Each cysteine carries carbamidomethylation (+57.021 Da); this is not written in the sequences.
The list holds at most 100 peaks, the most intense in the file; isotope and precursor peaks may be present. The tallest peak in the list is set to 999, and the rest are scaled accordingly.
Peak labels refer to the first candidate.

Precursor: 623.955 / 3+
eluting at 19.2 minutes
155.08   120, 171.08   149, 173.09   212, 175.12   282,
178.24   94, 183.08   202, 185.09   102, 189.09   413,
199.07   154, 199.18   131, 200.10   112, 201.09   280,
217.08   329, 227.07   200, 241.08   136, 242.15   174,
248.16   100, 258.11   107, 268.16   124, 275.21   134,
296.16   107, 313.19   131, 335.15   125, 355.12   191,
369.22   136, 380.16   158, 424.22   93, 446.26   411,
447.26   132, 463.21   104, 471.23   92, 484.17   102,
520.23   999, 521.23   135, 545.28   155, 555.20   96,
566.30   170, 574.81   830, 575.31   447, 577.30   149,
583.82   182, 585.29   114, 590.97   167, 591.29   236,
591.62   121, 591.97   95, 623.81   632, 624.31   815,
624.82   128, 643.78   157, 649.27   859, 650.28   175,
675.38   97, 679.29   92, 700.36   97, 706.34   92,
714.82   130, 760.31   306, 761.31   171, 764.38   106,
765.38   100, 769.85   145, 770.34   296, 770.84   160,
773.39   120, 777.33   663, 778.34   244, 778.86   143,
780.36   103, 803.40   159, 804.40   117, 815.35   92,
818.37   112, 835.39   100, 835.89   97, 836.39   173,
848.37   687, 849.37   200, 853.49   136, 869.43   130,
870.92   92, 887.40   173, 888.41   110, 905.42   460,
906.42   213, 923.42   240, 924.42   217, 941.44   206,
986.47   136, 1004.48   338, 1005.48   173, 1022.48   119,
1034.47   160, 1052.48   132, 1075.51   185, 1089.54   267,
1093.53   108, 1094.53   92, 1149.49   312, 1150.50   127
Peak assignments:
y1	175.12
y2	335.15
y3	463.21
y4	520.23
y5	649.27
y6	777.33
y7	848.37
y9	1034.47
y10	1149.49
y11++	643.78
y12++	679.29
y13++	714.82
y14++	778.86
y15++	835.39
y16++	870.92
b2	201.09
b8	836.39
b9	923.42
b10	1022.48
b11	1093.53
y6-NH3	760.31
y6-H2O++	380.16
y14-H2O++	769.85
y14-NH3++	770.34
b2-H2O	183.08
b3-H2O	296.16
b4-H2O	424.22
b6-H2O	566.30
b8-H2O	818.37
b9-H2O	905.42
b10-H2O	1004.48
b11-H2O	1075.51
a2	173.09
QA internal	200.10
IQ internal	242.15
QE internal	258.11
AIQ internal	313.19
y4 isotope	521.23
y5 isotope	650.28
y6-NH3 isotope	761.31
y14-NH3++ isotope	770.84
y6 isotope	778.34
y15++ isotope	835.89
y7 isotope	849.37
b9-H2O isotope	906.42
b9 isotope	924.42
b10-H2O isotope	1005.48
b11 isotope	1094.53
y10 isotope	1150.50
Best candidate: EAIQAAHDSVAQEGQCR
How sure: 99%
Alternative assignments: none
Formula: C74H120N26O29S | Monoisotopic mass: 1868.8435 Da | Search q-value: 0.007 | From protein: Ubiquitin carboxyl-terminal hydrolase isozyme L1 (Uchl1, Q9R0P9) | Residues: 137-153 | Specificity: one end was not made by the enzyme | Residues whose order the peaks leave open: none

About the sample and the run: Taxon: Mus musculus. Recorded for this sample: strain: C57; material: sensorimotor cortex homogenate; treatment: monomeric alpha-synuclein (control); time: 3 months post-injection; extract: phosphopeptide enrichment (PolyMAC). Cleavage enzyme: trypsin. Instrument: Orbitrap Fusion Lumos, HCD.